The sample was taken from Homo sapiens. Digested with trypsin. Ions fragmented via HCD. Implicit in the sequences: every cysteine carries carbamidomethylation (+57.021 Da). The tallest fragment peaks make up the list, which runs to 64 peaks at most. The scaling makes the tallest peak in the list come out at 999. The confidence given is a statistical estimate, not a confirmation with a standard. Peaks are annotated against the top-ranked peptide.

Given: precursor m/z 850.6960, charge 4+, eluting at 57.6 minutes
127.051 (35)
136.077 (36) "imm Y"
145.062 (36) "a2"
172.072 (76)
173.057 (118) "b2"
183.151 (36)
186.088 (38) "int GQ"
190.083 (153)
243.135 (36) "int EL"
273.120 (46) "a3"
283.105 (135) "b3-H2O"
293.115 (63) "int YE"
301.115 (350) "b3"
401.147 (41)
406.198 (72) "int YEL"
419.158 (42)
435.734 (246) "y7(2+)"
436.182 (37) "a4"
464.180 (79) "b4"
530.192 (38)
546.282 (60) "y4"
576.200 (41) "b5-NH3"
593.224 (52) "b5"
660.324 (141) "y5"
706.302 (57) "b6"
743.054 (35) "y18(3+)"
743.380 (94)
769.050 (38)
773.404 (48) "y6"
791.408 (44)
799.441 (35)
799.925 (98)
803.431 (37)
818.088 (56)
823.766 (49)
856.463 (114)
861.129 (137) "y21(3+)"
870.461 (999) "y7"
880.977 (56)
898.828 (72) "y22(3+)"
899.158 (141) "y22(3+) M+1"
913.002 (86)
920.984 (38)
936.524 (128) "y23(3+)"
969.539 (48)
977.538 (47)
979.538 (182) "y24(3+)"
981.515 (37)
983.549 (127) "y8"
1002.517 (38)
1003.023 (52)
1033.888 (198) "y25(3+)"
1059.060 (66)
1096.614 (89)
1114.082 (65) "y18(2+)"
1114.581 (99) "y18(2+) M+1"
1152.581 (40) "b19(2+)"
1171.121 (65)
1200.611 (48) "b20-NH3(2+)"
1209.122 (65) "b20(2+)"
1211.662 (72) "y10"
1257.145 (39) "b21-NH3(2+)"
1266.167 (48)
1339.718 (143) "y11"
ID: N(deam)GQYELIIQLHEKEQHVQDIIPINSHFR (high, 90%); alternatively NGQ(deam)YELIIQLHEKEQHVQDIIPINSHFR (very low, 10%)
Same sequence; the site is what is uncertain.
Formula: C152H235N43O46
Calculated mass: 3398.7371 Da
Precursor error: +5.2 ppm
From protein: Inositol polyphosphate 5-phosphatase OCRL (OCRL, Q01968)
Species: Homo sapiens
Residues the ladder does not order: N1-G2, I8-L10, H11-V17, S25-R28